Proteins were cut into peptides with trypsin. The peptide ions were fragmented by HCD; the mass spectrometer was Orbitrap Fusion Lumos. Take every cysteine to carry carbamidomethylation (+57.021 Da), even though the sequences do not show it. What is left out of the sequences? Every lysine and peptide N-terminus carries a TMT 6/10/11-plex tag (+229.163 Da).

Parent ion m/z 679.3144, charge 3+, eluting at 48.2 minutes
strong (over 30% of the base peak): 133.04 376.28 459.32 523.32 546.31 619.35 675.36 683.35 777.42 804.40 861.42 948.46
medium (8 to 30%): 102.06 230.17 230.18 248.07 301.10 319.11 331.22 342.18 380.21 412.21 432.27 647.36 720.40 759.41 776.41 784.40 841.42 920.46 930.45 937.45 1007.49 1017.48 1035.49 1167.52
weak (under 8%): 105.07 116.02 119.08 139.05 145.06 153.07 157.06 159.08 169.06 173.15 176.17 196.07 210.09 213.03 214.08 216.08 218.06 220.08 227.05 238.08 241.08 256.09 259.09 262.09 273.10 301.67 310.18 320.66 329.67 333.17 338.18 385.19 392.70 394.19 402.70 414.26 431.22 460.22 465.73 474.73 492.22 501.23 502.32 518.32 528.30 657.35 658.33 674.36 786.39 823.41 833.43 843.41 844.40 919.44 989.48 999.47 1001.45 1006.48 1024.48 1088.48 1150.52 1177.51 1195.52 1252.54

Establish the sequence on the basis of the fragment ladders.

The precursor is at m/z 679.3144, its charge is 3+, and its neutral mass is 2034.921 Da.

Start at 19.018 (water plus a proton) and follow the y series from the C-terminus:
y1 376.28: +357.26 = K(+229.16)
y2 523.32: +147.04 = M(+15.99)
y3 683.35: +160.03 = C(+57.02)
y4 784.40: +101.05 = T
y5 841.42: +57.02 = G
y6 1001.45: +160.03 = C(+57.02)
y7 1088.48: +87.03 = S
Interval from the last y ion to the full peptide (MH+): 947.45 = an unassigned stretch

The b series goes from the N-terminus, and its starting value is a proton (1.007):
b1 331.22: +330.21 = T with the terminal +229.16
b2 432.27: +101.05 = T
b3 546.31: +114.04 = N
b4 675.36: +129.05 = E
b5 804.40: +129.04 = E
b6 861.42: +57.02 = G
b7 948.46: +87.04 = S
b8 1035.49: +87.03 = S
b9 1195.52: +160.03 = C(+57.02)
b10 1252.54: +57.02 = G

Match: TTNEEGSSCGTCM[Oxidation]K, calculated mass 2034.906 Da.

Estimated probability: 99%
What each peak is: 102.06 [Imm-E]; 133.04 [Imm-C(cam)]; 145.06 [int. GS]; 159.08 [int. GT]; 218.06 [int. CG]; 220.08 [int. SC-CO]; 230.17 [cleaved tag]; 241.08 [int. EE-H2O]; 248.07 [int. SC]; 259.09 [int. EE]; 262.09 [int. TC]; 301.10 [int. CGT-H2O]; 310.18 [y3-CH4SO++]; 319.11 [int. CGT]; 331.22 [b1]; 342.18 [y3++]; 376.28 [y1]; 392.70 [y4++]; 412.21 [y5-H2O++]; 414.26 [b2-H2O]; 432.27 [b2]; 459.32 [y2-CH4SO]; 492.22 [y6-H2O++]; 501.23 [y6++]; 518.32 [a3]; 523.32 [y2]; 528.30 [b3-H2O]; 546.31 [b3]; 619.35 [y3-CH4SO]; 647.36 [a4]; 657.35 [b4-H2O]; 658.33 [b4-NH3]; 675.36 [b4]; 683.35 [y3]; 720.40 [y4-CH4SO]; 776.41 [a5]; 777.42 [y5-CH4SO]; 784.40 [y4]; 786.39 [b5-H2O]; 804.40 [b5]; 823.41 [y5-H2O]; 833.43 [a6]; 841.42 [y5]; 843.41 [b6-H2O]; 844.40 [b6-NH3]; 861.42 [b6]; 920.46 [a7]; 930.45 [b7-H2O]; 937.45 [y6-CH4SO]; 948.46 [b7]; 1001.45 [y6]; 1007.49 [a8]; 1017.48 [b8-H2O]; 1024.48 [y7-CH4SO]; 1035.49 [b8]; 1088.48 [y7]; 1167.52 [a9]; 1177.51 [b9-H2O]; 1195.52 [b9]; 1252.54 [b10]